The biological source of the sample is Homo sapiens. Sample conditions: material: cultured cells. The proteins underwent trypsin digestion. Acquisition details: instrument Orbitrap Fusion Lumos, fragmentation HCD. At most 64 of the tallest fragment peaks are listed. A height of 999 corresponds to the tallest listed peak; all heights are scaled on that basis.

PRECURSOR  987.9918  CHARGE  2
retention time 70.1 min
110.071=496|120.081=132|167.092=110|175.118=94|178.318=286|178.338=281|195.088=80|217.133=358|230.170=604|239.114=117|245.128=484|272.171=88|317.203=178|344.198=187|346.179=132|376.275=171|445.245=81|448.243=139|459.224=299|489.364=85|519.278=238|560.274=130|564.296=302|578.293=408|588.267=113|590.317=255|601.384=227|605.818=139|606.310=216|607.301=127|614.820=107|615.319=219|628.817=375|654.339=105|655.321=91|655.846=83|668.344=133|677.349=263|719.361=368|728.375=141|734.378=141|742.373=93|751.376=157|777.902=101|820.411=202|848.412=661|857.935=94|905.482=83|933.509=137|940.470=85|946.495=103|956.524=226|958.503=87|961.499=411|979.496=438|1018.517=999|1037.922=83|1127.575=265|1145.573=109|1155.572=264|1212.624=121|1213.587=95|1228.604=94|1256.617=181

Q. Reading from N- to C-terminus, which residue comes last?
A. Leucine or isoleucine [L/I].

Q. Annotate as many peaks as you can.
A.
- y6, 719.361
- y7 +T, 820.411
- y10 +LGH, 1127.575
- y10 2+, 564.296
- b1 +[TMT6plex]-S, 317.203
- b2 +M, 448.243
- b3 +A, 519.278
- b4 +A, 590.317
- b5 +S, 677.349
- b6 +G, 734.378
- b7 +N, 848.412
- b8 +L, 961.499
- b9 +G, 1018.517
- b10 +H, 1155.572
- b10 2+, 578.293
- b11 +T, 1256.617
- b11 2+, 628.817
- b15 2+, 857.935
- b12-H2O 2+, 668.344
- a8, 933.509
- int. GH-CO, 167.092
- int. GH, 195.088
- int. PF-CO, 217.133
- int. HT, 239.114
- int. PF, 245.128
- int. PFV, 344.198
- int. TPF, 346.179
- int. TPFV, 445.245
- int. PFVD, 459.224
- int. PFVDE, 588.267
- H immonium, 110.071
- F immonium, 120.081
- cleaved tag, 230.170

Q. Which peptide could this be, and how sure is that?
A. [TMT6plex]-SMAASGNLGHTPFVDEL [0.99]

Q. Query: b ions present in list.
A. b1, b2, b3, b4, b5, b6, b7, b8, b9, b10, b11 and b15.

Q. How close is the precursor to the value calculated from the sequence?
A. That is an error of -1.5 ppm, since the calculated m/z is 987.9933.

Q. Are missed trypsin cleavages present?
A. No, none.

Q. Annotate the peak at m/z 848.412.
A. The identity of the m/z 848.412 peak is b7: the first 7 residues (SMAASGN), charge 1+.